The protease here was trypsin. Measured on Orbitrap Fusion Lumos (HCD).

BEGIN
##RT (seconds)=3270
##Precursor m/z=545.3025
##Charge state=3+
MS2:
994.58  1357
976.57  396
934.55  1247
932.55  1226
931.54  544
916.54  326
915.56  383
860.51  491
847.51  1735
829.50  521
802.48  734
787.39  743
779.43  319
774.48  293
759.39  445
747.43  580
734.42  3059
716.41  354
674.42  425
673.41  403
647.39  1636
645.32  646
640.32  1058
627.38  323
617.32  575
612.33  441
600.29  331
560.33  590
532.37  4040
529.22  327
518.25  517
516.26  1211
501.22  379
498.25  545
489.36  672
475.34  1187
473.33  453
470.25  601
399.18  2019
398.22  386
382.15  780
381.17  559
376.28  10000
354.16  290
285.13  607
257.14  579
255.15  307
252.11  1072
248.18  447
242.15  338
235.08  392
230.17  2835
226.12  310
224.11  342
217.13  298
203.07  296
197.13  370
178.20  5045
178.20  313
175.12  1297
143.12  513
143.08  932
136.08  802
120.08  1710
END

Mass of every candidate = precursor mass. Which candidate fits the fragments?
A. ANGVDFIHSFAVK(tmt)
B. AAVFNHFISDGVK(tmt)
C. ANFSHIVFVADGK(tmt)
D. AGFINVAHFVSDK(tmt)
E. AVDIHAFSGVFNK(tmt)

Candidate B: AAVFNHFISDGVK(tmt). Matches (b and y ions) = 2 for A, 11 for B, 1 for C, 1 for D and 1 for E.

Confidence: 99%
Interpreted peaks: 376.28 -> y1+, 532.37 -> y3+, 734.42 -> y5+, 230.17 -> tag ion, 399.18 -> FNH internal, 847.51 -> y6+, 120.08 -> immonium F, 647.39 -> y4+, 994.58 -> y7+, 475.34 -> y2+, 252.11 -> NH internal, 640.32 -> b6+, 143.08 -> b2+, 787.39 -> b7+, 285.13 -> HF internal, 257.14 -> HF-CO internal, 498.25 -> VFNH internal, 829.50 -> y6-H2O+, 759.39 -> a7+, 612.33 -> a6+, 976.57 -> y7-H2O+, 398.22 -> HFI internal, 716.41 -> y5-H2O+, 224.11 -> NH-CO internal, 242.15 -> b3+, 203.07 -> SD internal